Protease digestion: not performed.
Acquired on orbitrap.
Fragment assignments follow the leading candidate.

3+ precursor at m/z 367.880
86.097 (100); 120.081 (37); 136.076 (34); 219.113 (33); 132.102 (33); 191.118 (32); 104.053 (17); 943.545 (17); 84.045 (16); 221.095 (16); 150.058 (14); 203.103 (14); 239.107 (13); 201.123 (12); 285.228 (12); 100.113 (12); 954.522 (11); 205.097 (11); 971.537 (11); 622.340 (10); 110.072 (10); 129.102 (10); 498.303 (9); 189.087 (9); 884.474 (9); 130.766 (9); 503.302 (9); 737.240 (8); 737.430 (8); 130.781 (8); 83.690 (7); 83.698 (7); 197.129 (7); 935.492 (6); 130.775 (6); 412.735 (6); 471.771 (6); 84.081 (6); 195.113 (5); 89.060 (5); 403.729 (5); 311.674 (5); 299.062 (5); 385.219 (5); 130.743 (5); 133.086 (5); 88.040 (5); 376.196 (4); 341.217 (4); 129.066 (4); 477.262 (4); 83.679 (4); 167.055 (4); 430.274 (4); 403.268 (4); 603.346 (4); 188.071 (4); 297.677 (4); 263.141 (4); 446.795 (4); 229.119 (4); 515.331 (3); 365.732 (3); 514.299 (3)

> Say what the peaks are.
132.102 -> y1 +L; 229.119 -> b2 +DL; 385.219 -> b3 +R; 498.303 -> b4 +I; 412.735 -> b7-NH3(2+); 477.262 -> b8-NH3(2+); 88.040 -> a1; 201.123 -> a2; 84.045 -> imm(E-H2O); 84.081 -> imm(K-NH3); 86.097 -> imm(L/I)

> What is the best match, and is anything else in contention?
DLRIKSQEL
Match probability: 90%

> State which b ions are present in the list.
b2, b3 and b4.

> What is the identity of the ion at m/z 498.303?
The signal at m/z 498.303 corresponds to b4, namely the first 4 residues (DLRI), charge 1+.

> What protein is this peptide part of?
Cytoplasmic dynein 1 heavy chain 1 (DYNC1H1, Q14204), residues 3221 to 3229.

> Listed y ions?
y1.